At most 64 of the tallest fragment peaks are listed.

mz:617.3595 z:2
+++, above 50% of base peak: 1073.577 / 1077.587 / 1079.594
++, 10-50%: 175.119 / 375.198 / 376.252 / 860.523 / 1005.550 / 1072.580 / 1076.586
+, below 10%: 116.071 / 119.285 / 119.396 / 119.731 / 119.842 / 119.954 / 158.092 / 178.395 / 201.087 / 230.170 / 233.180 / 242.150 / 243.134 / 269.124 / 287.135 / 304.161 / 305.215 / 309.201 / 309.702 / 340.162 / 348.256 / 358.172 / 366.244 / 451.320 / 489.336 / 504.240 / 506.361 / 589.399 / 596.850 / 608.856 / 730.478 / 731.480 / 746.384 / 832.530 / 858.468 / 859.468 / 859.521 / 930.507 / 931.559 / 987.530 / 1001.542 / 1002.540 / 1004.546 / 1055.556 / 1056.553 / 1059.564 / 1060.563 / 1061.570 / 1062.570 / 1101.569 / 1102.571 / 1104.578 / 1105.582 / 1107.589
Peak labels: 158.092 y1-NH3, 175.119 y1, 287.135 y2-NH3, 304.161 y2, 305.215 tag ion, 348.256 a1, 358.172 y3-NH3, 375.198 y3, 376.252 b1, 489.336 b2, 504.240 y4, 589.399 a3, 730.478 b4, 858.468 y7, 859.521 b5
Top hit: (+304.21)-ALQLEAER - 0.99
Mods: a TMTpro tag on the N-terminus
Formula: C47[13C]7H93N13[15N]2O17
Calculated monoisotopic mass: 1232.7049 Da
Backbone bonds with an ion: 6 of 7
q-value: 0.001
Measured neutral mass: 1232.704 Da
Order not shown by the fragments: Q3-L4

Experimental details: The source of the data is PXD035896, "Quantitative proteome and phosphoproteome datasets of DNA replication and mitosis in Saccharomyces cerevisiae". Material from Saccharomyces cerevisiae was analysed. The sample: strain: W303; material: cells; genotype: wild type; medium: YEPD (yeast extract, peptone, glucose); method: TMT isobaric labelling. Peptides were generated by digestion with trypsin. Fragmentation type: HCD.